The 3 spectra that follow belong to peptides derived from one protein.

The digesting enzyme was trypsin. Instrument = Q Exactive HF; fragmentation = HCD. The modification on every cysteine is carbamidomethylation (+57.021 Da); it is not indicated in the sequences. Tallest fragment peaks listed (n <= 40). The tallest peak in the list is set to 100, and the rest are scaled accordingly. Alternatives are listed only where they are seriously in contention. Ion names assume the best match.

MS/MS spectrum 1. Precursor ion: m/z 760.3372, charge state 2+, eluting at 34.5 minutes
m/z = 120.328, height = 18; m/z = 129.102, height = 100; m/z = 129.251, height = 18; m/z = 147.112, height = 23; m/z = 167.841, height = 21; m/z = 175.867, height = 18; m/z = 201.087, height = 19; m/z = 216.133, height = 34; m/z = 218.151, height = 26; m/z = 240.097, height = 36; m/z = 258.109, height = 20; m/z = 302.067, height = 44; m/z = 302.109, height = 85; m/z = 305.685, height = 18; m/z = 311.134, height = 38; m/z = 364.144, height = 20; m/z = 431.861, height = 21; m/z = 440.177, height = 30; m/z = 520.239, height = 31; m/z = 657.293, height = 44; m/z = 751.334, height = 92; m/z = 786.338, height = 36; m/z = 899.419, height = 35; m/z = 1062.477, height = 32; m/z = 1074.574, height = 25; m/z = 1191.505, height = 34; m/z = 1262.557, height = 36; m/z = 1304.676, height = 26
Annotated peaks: 520.239 is y4, 657.293 is y5 +H, 786.338 is y6 +E, 899.419 is y7 +L, 1062.477 is y8 +Y, 1191.505 is y9 +E, 1262.557 is y10 +A, 258.109 is b2 +EQ, 240.097 is b2-H2O, 311.134 is b3-H2O, 440.177 is b4-H2O, 751.334 is p-H2O++, 201.087 is int(AE)
Matches:
1) EQAEYLEHSEER [0.99]

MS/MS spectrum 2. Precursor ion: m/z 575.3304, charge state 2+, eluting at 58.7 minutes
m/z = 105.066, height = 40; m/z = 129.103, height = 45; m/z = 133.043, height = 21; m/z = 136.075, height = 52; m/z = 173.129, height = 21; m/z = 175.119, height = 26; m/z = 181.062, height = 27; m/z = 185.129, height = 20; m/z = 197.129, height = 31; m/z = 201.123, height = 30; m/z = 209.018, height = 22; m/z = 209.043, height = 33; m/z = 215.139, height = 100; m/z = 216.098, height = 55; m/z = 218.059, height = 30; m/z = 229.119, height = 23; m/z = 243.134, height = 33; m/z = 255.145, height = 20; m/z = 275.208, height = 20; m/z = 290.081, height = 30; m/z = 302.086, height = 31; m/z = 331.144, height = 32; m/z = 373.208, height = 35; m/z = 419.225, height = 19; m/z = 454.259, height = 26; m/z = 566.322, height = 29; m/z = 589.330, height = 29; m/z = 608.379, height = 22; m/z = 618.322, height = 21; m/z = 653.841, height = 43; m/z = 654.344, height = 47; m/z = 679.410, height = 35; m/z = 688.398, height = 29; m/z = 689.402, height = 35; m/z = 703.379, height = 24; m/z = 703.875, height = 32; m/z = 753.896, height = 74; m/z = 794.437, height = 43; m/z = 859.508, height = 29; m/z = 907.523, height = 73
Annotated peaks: 275.208 is y2 +KK, 608.379 is y5 +YGL, 679.410 is y6 +A, 794.437 is y7 +D, 907.523 is y8 +L, 454.259 is y8++, 243.134 is b2 +EI, 129.103 is y1-H2O, 215.139 is a2, 566.322 is p-H2O++, 136.075 is imm(Y)
Matches:
1) EILDAYGLKK [0.99]

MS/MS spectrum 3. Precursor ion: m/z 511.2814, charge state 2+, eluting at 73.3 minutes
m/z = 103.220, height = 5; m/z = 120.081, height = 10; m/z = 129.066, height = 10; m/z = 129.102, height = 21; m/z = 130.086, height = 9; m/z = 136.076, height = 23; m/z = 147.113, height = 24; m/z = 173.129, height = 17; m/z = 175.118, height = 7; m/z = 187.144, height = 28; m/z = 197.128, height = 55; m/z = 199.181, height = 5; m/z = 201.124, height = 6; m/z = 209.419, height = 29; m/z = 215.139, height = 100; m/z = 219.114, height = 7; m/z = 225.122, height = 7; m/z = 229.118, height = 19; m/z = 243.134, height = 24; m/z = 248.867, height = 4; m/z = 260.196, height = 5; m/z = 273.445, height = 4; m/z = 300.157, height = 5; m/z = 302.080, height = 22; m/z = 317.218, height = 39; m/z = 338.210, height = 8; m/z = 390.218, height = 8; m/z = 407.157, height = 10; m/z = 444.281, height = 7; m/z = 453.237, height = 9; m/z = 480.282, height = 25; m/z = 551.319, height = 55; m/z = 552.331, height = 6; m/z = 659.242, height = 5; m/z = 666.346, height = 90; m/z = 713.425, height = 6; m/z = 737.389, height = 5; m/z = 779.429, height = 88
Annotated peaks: 147.113 is y1 +K, 260.196 is y2 +L, 317.218 is y3 +G, 480.282 is y4 +Y, 551.319 is y5 +A, 666.346 is y6 +D, 779.429 is y7 +L, 390.218 is y7++, 243.134 is b2 +EI, 129.102 is y1-H2O, 130.086 is y1-NH3, 225.122 is b2-H2O, 338.210 is b3-H2O, 453.237 is b4-H2O, 215.139 is a2, 201.124 is int(LD-CO), 229.118 is int(LD), 300.157 is int(LDA), 407.157 is int(DAYG), 136.076 is imm(Y)
Matches:
1) EILDAYGLK [0.99]

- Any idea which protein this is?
  Endoribonuclease YbeY (ybeY, A0A3Q8CKC5, Liquorilactobacillus hordei).

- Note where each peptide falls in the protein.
  EQAEYLEHSEER (106-117), EILDAYGLK (150-158), EILDAYGLKK (150-159).

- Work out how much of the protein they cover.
  The peptides include 22 of the 159 residues of the protein (14%).